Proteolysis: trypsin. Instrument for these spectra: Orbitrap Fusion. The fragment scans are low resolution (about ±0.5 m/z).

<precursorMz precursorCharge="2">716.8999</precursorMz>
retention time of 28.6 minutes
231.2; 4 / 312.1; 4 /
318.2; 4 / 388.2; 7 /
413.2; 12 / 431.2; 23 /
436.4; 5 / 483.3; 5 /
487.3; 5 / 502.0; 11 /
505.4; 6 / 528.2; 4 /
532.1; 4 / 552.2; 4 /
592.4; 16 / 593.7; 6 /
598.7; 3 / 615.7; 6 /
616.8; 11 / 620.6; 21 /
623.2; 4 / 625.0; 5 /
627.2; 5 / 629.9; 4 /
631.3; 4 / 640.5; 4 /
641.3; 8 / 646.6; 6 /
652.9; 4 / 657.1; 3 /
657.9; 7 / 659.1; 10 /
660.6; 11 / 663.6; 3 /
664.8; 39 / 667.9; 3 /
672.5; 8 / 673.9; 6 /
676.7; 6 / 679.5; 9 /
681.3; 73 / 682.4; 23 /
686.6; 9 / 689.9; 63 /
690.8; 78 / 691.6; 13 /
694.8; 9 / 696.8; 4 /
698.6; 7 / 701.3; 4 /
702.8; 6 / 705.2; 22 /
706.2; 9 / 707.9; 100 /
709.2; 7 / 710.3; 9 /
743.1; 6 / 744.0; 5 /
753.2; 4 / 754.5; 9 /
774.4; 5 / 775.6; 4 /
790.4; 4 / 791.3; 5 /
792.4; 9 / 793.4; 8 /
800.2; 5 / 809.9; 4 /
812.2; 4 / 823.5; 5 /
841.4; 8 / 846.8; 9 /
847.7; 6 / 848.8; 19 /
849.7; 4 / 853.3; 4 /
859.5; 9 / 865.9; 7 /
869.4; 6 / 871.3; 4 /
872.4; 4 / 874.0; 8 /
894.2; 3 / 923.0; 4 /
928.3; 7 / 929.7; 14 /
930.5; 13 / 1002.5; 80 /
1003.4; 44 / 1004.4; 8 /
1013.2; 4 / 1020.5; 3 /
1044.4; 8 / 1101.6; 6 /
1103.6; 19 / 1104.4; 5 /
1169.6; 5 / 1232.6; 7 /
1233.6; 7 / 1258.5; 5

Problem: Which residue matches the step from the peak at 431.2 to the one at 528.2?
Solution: It works out to 97.0, which fits proline (P) (residue mass 97.1).

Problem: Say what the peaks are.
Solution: y5 505.4, y6 +S 592.4, y7 +L 705.2, y8 +S 792.4, y10 +PL 1002.5, y10^2+ 502.0, y11 +T 1103.6, y12 +E 1232.6, y12^2+ 616.8, y13^2+ +S 660.6, b4 431.2, b5 +P 528.2, b6 +L 641.3, b8 +SL 841.4, b9 +S 928.3, y5-H2O 487.3, y8-H2O 774.4, b3-H2O 312.1, b4-H2O 413.2, b6-H2O 623.2, b7-H2O 710.3, b8-H2O 823.5, b12-H2O 1169.6, precursor-H2O^2+ 707.9, y7 iso1 706.2, y10 iso1 1003.4

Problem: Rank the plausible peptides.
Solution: ISETPLSLSSTAVK, probability 99%